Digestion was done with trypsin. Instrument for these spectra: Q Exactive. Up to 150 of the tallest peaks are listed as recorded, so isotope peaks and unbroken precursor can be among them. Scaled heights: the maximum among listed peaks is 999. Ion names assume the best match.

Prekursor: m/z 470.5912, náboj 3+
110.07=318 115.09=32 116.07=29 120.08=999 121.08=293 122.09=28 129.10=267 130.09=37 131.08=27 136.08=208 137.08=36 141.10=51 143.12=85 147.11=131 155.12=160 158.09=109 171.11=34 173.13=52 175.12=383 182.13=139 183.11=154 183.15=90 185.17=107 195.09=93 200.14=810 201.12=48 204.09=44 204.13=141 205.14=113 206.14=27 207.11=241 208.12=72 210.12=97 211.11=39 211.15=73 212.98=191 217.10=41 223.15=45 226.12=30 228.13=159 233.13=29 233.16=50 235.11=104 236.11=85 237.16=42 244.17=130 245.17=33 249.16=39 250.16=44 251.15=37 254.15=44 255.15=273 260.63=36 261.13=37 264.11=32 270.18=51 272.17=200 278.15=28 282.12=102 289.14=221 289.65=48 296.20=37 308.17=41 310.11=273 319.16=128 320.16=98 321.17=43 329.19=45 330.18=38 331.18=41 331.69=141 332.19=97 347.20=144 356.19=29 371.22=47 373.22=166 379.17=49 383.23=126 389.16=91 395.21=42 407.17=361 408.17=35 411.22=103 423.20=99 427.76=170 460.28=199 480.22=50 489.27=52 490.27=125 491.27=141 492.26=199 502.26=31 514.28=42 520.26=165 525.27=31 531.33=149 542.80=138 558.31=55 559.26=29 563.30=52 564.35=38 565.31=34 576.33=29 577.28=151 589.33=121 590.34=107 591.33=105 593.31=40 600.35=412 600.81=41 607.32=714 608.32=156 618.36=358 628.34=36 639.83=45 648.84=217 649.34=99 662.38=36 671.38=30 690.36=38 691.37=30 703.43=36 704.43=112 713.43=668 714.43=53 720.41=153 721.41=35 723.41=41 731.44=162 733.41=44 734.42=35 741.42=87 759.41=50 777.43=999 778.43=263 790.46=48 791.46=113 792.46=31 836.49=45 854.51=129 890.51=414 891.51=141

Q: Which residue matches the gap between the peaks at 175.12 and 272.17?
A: The two peaks differ by 97.05; this matches proline (P), residue mass 97.05.

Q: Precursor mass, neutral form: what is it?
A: That works out to 1408.752 Da: (m/z − 1.00728) × 3.

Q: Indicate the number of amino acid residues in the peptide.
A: Peptide length = 13 residues.

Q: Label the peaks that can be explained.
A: 175.12: y1; 272.17: y2; 373.22: y3; 607.32: y5; 720.41: y6; 777.43: y7; 890.51: y8; 514.28: y9(2+); 542.80: y10(2+); 648.84: y12(2+); 211.15: b2; 520.26: b5; 260.63: b5(2+); 690.36: b7; 158.09: y1-NH3; 255.15: y2-NH3; 356.19: y3-NH3; 759.41: y7-H2O; 639.83: y12-H2O(2+); 308.17: b6-H2O(2+); 183.15: a2; 310.11: internal N[Deamidated]GH; 407.17: internal PN[Deamidated]GH; 423.20: internal N[Deamidated]GHL; 577.28: internal PN[Deamidated]GHLG; 110.07: immonium H; 120.08: immonium F; 408.17: internal PN[Deamidated]GH iso1; 608.32: y5 iso1; 649.34: y12(2+) iso1; 691.37: b7 iso1; 721.41: y6 iso1; 778.43: y7 iso1; 891.51: y8 iso1

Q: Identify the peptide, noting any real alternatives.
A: LPN[Deamidated]GHLGISFTPR
Reliability: firm, 99%
Other contenders: none

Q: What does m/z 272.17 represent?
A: Ion y2 is the peak at m/z 272.17: the last 2 residues (PR), charge 1+.

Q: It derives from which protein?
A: Uncharacterized protein (DPMN_118122, A0A9D4JN80), residues 3195 to 3207.